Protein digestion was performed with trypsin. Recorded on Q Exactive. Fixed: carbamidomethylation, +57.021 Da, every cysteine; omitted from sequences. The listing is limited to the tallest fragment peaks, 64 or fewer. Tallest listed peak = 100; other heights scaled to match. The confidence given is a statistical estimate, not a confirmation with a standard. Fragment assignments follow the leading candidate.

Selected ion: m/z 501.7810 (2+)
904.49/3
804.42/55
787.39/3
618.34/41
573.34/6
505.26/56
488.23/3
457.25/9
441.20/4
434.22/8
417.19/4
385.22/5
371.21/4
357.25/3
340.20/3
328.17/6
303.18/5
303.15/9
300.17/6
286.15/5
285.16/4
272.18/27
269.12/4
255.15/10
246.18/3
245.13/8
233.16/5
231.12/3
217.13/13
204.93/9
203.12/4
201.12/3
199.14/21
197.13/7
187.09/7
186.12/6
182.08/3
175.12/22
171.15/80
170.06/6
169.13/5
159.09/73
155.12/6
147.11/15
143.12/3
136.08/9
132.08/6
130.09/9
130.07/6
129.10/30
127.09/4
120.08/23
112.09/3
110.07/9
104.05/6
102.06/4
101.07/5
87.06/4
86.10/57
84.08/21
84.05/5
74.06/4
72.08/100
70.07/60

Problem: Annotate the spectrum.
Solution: 175.12 = y1 | 303.18 = y2 | 434.22 = y3 | 505.26 = y4 | 618.34 = y5 | 804.42 = y6 | 199.14 = b2 | 385.22 = b3 | 286.15 = y2-NH3 | 417.19 = y3-NH3 | 488.23 = y4-NH3 | 787.39 = y6-NH3 | 171.15 = a2 | 272.18 = int WI-CO | 300.17 = int WI | 371.21 = int WIA | 72.08 = Imm-V | 84.05 = Imm-Q-NH3 | 86.10 = Imm-L/I | 101.07 = Imm-Q | 104.05 = Imm-M | 112.09 = Imm-R-NH3 | 159.09 = Imm-W

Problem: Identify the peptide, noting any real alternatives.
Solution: VVWIAMQR [99%]